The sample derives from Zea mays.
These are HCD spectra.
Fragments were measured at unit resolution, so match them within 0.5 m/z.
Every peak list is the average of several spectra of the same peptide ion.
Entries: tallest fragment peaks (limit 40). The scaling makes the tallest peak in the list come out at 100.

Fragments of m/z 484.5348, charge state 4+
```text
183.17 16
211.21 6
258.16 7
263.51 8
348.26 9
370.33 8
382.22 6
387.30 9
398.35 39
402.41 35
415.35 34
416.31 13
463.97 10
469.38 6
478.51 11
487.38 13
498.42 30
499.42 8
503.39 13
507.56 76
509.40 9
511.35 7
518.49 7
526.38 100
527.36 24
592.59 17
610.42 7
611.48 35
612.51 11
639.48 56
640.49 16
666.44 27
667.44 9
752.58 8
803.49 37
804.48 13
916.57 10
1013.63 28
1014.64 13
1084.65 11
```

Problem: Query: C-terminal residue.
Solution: K (lysine).

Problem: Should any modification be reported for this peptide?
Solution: Modifications to report: none.

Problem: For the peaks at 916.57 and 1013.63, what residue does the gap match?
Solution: The observed gap, 97.06, agrees with the residue mass of proline (P), 97.05.

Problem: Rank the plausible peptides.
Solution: {"RIQQLIVAPLHYVQEK": "99%"}

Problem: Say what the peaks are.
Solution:
258.16 y2-H2O
370.33 a3
387.30 y3-NH3
398.35 b3
402.41 y6++
478.51 b12+++
498.42 a4 or y8-H2O++
503.39 y4
507.56 y8++
509.40 b4-NH3
511.35 b13+++
526.38 b4
527.36 b4 isotope
592.59 y10++
611.48 a5
639.48 b5
640.49 b5 isotope
666.44 y5
667.44 y5 isotope
752.58 b6
803.49 y6
804.48 y6 isotope
916.57 y7
1013.63 y8
1014.64 y8 isotope
1084.65 y9

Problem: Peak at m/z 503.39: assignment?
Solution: The ion at m/z 503.39 is y4, corresponding to the last 4 residues (VQEK), charge 1+.

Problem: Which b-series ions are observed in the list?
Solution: b3, b4, b5, b6, b12 and b13.